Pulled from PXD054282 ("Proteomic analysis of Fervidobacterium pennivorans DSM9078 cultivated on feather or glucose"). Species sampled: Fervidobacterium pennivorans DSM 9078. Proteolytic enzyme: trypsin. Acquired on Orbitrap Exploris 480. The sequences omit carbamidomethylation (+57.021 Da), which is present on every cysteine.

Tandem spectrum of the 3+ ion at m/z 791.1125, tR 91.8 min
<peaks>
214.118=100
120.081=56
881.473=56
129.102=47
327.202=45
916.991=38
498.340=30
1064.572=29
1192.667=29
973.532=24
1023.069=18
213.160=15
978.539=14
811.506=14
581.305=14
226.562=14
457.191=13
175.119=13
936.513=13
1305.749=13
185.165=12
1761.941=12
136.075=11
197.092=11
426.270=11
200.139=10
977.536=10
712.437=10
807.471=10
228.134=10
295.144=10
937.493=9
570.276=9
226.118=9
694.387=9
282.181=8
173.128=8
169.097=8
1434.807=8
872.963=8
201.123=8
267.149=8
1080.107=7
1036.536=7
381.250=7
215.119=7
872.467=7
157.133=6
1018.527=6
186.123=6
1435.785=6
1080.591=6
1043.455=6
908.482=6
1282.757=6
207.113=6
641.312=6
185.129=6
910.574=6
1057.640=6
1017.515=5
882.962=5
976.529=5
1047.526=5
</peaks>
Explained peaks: {"175.119": "y1", "581.305": "y5", "694.387": "y6", "807.471": "y7", "936.513": "y8", "1064.572": "y9", "1192.667": "y10", "1305.749": "y11", "1761.941": "y15", "881.473": "y15++", "916.991": "y16++", "973.532": "y17++", "1023.069": "y18++", "214.118": "b2", "327.202": "b3", "426.270": "b4", "872.467": "y15-H2O++", "872.963": "y15-NH3++", "908.482": "y16-NH3++", "197.092": "b2-NH3", "186.123": "a2", "157.133": "internal-IA-CO", "169.097": "internal-AP", "173.128": "internal-IS-CO", "185.129": "internal-IA", "185.165": "internal-IV-CO", "200.139": "internal-NI-CO", "201.123": "internal-IS", "213.160": "internal-IV", "228.134": "internal-NI", "282.181": "internal-IAP", "381.250": "internal-VIAP", "457.191": "internal-PTEE", "570.276": "internal-PTEEI", "136.075": "immonium Y"}
Best hit: VNIVIAPTEEIKQELISYGVR
How sure: 99%
Modified residues: none | Chemical formula: C107H179N27O33 | Precursor mass error: -0.1 ppm | Explained intensity: 64% | From protein: Glycosyltransferase (Ferpe_1942, H9UEP8) | Location: 145-165 | Residues whose order the peaks leave open: V1-N2, P7-E10, S17-V20